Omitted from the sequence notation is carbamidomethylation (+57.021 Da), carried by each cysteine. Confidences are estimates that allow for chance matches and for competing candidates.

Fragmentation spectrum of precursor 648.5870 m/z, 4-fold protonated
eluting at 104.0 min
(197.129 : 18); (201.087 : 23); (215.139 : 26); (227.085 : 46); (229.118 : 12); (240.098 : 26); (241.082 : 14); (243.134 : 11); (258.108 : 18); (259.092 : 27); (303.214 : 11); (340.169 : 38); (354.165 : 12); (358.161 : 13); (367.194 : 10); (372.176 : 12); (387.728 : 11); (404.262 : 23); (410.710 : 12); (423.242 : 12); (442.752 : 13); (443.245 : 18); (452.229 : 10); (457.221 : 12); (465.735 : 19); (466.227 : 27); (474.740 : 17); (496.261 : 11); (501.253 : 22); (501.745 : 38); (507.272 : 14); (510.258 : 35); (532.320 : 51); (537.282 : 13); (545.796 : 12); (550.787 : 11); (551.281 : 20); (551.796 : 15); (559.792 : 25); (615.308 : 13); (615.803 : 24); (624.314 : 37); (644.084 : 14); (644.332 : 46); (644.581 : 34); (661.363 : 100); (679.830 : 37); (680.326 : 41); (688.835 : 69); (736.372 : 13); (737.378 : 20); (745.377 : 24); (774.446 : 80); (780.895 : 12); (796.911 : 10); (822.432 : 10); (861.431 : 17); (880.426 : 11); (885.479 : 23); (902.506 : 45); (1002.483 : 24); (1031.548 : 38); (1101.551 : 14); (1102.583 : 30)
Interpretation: EELIDKKTESAVSQMQSVIELGR(cit) - 20% / EELIDKKTESAVSQMQ(deam)SVIELGR - 10%
Localization is not certain.
Observed mass: 2590.319 Da
Interpreted peaks (first sequence): {"b2-H2O": 241.082, "b2": 259.092, "b3-H2O": 354.165, "b3": 372.176, "y7 2+": 387.728, "y8-H2O 2+": 442.752, "y8-NH3 2+": 443.245, "y11-H2O 2+": 615.803, "prec-H2O 4+": 644.084, "prec-NH3 4+": 644.332, "prec-NH3 4+ iso1": 644.581, "y7": 774.446, "y8-NH3": 885.479, "y8": 902.506, "b18 2+": 1002.483}

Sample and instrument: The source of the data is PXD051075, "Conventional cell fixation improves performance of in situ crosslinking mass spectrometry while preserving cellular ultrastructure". Species listed for the study: Escherichia coli and Homo sapiens. Cleaved with trypsin. Precursors were fragmented using HCD; instrument: Orbitrap Eclipse.